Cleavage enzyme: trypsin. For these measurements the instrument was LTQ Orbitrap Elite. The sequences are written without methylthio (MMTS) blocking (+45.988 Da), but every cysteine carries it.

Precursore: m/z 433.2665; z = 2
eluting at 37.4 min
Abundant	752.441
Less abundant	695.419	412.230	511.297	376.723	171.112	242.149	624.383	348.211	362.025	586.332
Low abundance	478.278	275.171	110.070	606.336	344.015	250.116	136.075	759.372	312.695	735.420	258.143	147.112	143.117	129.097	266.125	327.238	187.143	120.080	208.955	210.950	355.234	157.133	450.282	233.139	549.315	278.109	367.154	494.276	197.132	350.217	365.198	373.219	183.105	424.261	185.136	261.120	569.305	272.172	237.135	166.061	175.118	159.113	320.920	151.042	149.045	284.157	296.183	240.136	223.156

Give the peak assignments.
y1 +K	147.112
y2 +Q	275.171
y3 +H	412.230
y4 +V	511.297
y5 +L	624.383
y5^2	312.695
y6 +A	695.419
y6^2	348.211
y7 +G	752.441
y7^2	376.723
b2 +LG	171.112
b3 +A	242.149
b4 +L	355.234
b6^2 +VH	296.183
y2-17	258.143
y4-17	494.276
y7-17	735.420
a2	143.117
a4	327.238
parent-18^2	424.261
internal VH	237.135
internal HQ	266.125
internal LVH	350.217
internal LVHQ	478.278
immonium H	110.070

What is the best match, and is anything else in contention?
LGALVHQK
Confidence in the match: confident

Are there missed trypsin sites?
The peptide contains none.

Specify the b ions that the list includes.
b2, b3, b4 and b6.

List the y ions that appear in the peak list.
y1, y2, y3, y4, y5, y6 and y7.

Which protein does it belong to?
EF-hand domain-containing protein (POCTA_138.1.T0270208, A0A8S1TP28, Paramecium octaurelia), residues 183 to 190; it is shared, with other genes numbering 12.